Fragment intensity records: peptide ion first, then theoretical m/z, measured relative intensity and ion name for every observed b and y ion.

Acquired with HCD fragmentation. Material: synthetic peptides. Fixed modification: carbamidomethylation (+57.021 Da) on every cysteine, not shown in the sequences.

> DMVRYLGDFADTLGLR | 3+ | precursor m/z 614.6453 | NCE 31
175.119, 96 (y1)
247.075, 99 (b2)
288.203, 43 (y2)
345.224, 405 (y3)
346.143, 10 (b3)
389.699, 11 (b6++)
458.309, 272 (y4)
475.724, 50 (b8++)
502.244, 84 (b4)
549.258, 13 (b9++)
559.356, 434 (y5)
665.308, 102 (b5)
674.383, 882 (y6)
692.814, 41 (b12++)
745.420, 481 (y7)
748.896, 59 (y13++)
778.392, 130 (b6)
798.431, 169 (y14++)
835.413, 133 (b7)
892.489, 86 (y8)
950.440, 1000 (b8)
1007.516, 25 (y9)
1064.537, 63 (y10)
1097.508, 229 (b9)
1168.546, 55 (b10)
1283.573, 49 (b11)
1384.620, 10 (b12)

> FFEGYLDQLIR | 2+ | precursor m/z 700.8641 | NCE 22
175.119, 184 (y1)
288.203, 130 (y2)
295.144, 676 (b2)
379.232, 4 (y6++)
401.287, 75 (y3)
424.187, 271 (b3)
460.764, 17 (y7++)
481.208, 94 (b4)
489.274, 3 (y8++)
529.346, 120 (y4)
553.796, 243 (y9++)
627.330, 215 (y10++)
644.271, 142 (b5)
644.373, 376 (y5)
757.457, 533 (y6)
872.383, 43 (b7)
920.520, 234 (y7)
977.541, 773 (y8)
1000.441, 35 (b8)
1106.584, 1000 (y9)
1113.525, 85 (b9)
1226.609, 84 (b10)
1253.652, 51 (y10)

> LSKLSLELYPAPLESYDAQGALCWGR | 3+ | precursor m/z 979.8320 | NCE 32
175.119, 292 (y1)
201.123, 76 (b2)
232.140, 213 (y2)
329.218, 92 (b3)
418.220, 247 (y3)
442.302, 61 (b4)
578.250, 340 (y4)
691.334, 311 (y5)
762.372, 198 (y6)
771.461, 130 (b7)
819.393, 1000 (y7)
861.899, 214 (y15++)
884.545, 234 (b8)
945.944, 92 (y17++)
947.452, 411 (y8)
960.504, 76 (b17++)
1018.489, 408 (y9)
1027.475, 85 (y18++)
1047.609, 324 (b9)
1133.516, 445 (y10)
1215.698, 172 (b11)
1296.579, 220 (y11)
1383.611, 350 (y12)
1512.654, 153 (y13)
1722.790, 94 (y15)

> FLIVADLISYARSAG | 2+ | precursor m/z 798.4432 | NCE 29
147.076, 5 (y2)
234.108, 12 (y3)
261.160, 1000 (b2)
374.244, 435 (b3)
390.210, 79 (y4)
461.247, 110 (y5)
473.312, 75 (b4)
544.349, 28 (b5)
611.825, 2 (y12++)
624.310, 136 (y6)
659.376, 92 (b6)
668.367, 3 (y13++)
681.893, 2 (b12++)
711.342, 417 (y7)
772.460, 45 (b7)
824.426, 268 (y8)
885.544, 9 (b8)
937.510, 154 (y9)
972.576, 4 (b9)
1052.537, 232 (y10)
1123.574, 364 (y11)
1222.643, 270 (y12)
1335.727, 115 (y13)
1362.778, 12 (b12)
1448.811, 5 (y14)
1449.810, 5 (b13)

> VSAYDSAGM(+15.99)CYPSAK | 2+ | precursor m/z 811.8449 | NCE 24
147.113, 96 (y1)
187.108, 90 (b2)
218.150, 56 (y2)
258.145, 207 (b3)
305.182, 93 (y3)
402.235, 1000 (y4)
421.208, 123 (b4)
465.196, 6 (y8++)
500.715, 9 (y9++)
536.235, 227 (b5)
544.231, 51 (y10++)
565.298, 134 (y5)
601.744, 43 (y11++)
623.267, 57 (b6)
683.276, 273 (y12++)
694.304, 104 (b7)
718.795, 271 (y13++)
725.329, 192 (y6)
751.326, 32 (b8)
762.311, 143 (y14++)
872.364, 112 (y7)
898.361, 50 (b9)
929.386, 763 (y8)
1000.423, 341 (y9)
1058.392, 45 (b10)
1087.455, 571 (y10)
1202.482, 666 (y11)
1221.455, 151 (b11)
1318.508, 13 (b12)
1365.545, 200 (y12)
1405.540, 14 (b13)
1436.582, 98 (y13)
1476.577, 32 (b14)
1523.614, 26 (y14)

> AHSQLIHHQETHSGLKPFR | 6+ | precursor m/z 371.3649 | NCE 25
175.119, 154 (y1)
209.103, 481 (b2)
210.124, 355 (y3++)
268.829, 23 (y7+++)
296.135, 133 (b3)
308.831, 26 (b8+++)
314.515, 26 (y8+++)
322.187, 205 (y2)
348.198, 125 (y9+++)
359.224, 121 (y6++)
402.740, 276 (y7++)
419.240, 1000 (y3)
424.194, 242 (b4)
428.214, 180 (b11+++)
471.269, 99 (y8++)
479.585, 418 (y12+++)
521.793, 129 (y9++)
525.271, 398 (y13+++)
537.278, 131 (b5)
547.335, 38 (y4)
586.315, 85 (y10++)
591.294, 90 (b10++)
641.818, 84 (b11++)
650.344, 44 (y11++)
717.441, 41 (y6)
718.873, 33 (y12++)
804.473, 49 (y7)

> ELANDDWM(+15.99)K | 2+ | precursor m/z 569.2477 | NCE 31
147.113, 610 (y1)
243.134, 489 (b2)
294.148, 360 (y2)
480.228, 237 (y3)
595.254, 303 (y4)
710.281, 536 (y5)
824.324, 703 (y6)
895.361, 1000 (y7)

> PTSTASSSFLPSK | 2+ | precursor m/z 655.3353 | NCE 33
147.113, 175 (y1)
199.108, 314 (b2)
234.145, 149 (y2)
286.140, 55 (b3)
331.198, 1000 (y3)
387.187, 44 (b4)
444.282, 148 (y4)
458.225, 35 (b5)
545.257, 38 (b6)
591.350, 44 (y5)
678.382, 63 (y6)
765.414, 88 (y7)
852.446, 239 (y8)
866.389, 31 (b9)
923.483, 182 (y9)
979.473, 30 (b10)
1024.531, 107 (y10)
1111.563, 326 (y11)
1212.611, 188 (y12)

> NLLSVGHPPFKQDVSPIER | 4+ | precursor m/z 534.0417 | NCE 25
175.119, 30 (y1)
228.134, 193 (b2)
257.653, 37 (y4++)
301.169, 15 (y5++)
341.218, 81 (b3)
417.246, 13 (y3)
428.250, 11 (b4)
471.589, 48 (y12+++)
472.246, 25 (y8++)
514.298, 104 (y4)
517.276, 15 (y13+++)
536.283, 64 (y14+++)
536.293, 64 (y9++)
569.306, 84 (y15+++)
572.974, 8 (b16+++)
598.316, 534 (y16+++)
601.330, 147 (y5)
636.011, 1000 (y17+++)
658.354, 23 (y11++)
673.706, 30 (y18+++)
700.399, 48 (y6)
706.880, 345 (y12++)
775.410, 21 (y13++)
803.920, 59 (y14++)
815.426, 57 (y7)
853.455, 44 (y15++)
858.957, 8 (b16++)
896.971, 40 (y16++)
943.484, 30 (y8)

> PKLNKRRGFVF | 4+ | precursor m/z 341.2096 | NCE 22
166.086, 238 (y1)
226.155, 14 (b2)
317.538, 7 (b8+++)
366.561, 155 (b9+++)
379.561, 3 (y9+++)
399.584, 1000 (b10+++)
422.259, 3 (y10+++)
455.275, 5 (y7++)
475.804, 5 (b8++)
549.338, 52 (b9++)
568.838, 3 (y9++)

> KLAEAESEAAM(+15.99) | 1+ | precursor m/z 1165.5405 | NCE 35
166.053, 224 (y1)
237.090, 258 (y2)
242.186, 67 (b2)
308.127, 163 (y3)
313.223, 220 (b3)
437.170, 49 (y4)
442.266, 376 (b4)
513.303, 625 (b5)
524.202, 103 (y5)
642.346, 818 (b6)
653.245, 45 (y6)
724.282, 83 (y7)
729.378, 536 (b7)
858.420, 864 (b8)
924.362, 26 (y9)
929.457, 1000 (b9)
1000.495, 824 (b10)

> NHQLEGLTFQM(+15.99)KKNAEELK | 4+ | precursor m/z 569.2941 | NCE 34
147.113, 543 (y1)
252.109, 948 (b2)
260.197, 569 (y2)
311.651, 77 (b5++)
340.162, 83 (b6++)
380.168, 885 (b3)
389.239, 127 (y3)
412.220, 28 (y10+++)
447.227, 94 (b8++)
461.243, 167 (y11+++)
480.280, 32 (y8++)
493.252, 733 (b4)
494.926, 203 (y12+++)
518.282, 78 (y4)
551.627, 26 (y14+++)
553.797, 192 (y9++)
589.319, 136 (y5)
617.827, 204 (y10++)
622.294, 236 (b5)
629.312, 21 (b16+++)
679.316, 1000 (b6)
691.361, 712 (y11++)
703.362, 264 (y6)
741.885, 953 (y12++)
792.400, 248 (b7)
798.427, 58 (y13++)
826.937, 262 (y14++)
831.457, 209 (y7)
891.459, 46 (y15++)
893.448, 79 (b8)
959.552, 121 (y8)
1106.587, 49 (y9)